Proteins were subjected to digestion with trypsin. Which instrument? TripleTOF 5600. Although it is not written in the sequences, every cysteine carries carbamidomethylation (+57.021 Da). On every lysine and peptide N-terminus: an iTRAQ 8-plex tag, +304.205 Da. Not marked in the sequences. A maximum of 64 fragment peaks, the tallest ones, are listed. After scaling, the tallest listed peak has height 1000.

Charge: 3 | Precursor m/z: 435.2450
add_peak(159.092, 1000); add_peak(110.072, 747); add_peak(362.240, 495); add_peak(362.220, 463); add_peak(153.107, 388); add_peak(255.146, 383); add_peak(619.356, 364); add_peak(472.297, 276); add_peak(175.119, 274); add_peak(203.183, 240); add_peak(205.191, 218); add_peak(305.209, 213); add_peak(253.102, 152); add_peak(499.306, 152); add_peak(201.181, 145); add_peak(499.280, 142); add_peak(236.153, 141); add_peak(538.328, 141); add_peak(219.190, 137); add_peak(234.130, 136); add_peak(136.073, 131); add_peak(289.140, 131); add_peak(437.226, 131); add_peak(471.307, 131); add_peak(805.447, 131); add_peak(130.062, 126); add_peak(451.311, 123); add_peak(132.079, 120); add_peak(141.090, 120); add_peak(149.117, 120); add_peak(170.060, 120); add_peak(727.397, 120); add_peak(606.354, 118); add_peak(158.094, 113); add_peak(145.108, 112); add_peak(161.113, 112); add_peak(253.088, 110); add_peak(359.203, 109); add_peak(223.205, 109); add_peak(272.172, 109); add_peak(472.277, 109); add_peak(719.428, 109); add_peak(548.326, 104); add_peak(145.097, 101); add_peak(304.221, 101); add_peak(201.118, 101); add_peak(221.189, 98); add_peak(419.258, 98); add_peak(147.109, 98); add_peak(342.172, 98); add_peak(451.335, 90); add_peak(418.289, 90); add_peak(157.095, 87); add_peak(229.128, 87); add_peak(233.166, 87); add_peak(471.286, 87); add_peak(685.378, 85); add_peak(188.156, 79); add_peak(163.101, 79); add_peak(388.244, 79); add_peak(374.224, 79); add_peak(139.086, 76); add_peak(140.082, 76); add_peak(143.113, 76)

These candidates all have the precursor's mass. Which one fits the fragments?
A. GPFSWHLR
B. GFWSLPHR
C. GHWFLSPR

Choice C, GHWFLSPR. Matching b and y ions: 3 for A, 2 for B and 8 for C.

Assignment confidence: 99%
Marked peaks: 110.072 Imm-H; 158.094 y1-NH3; 159.092 Imm-W; 175.119 y1; 255.146 y2-NH3; 272.172 y2; 342.172 y3-NH3; 359.203 y3; 362.240 b1; 471.307 a2; 472.297 y4; 619.356 y5; 685.378 b3; 805.447 y6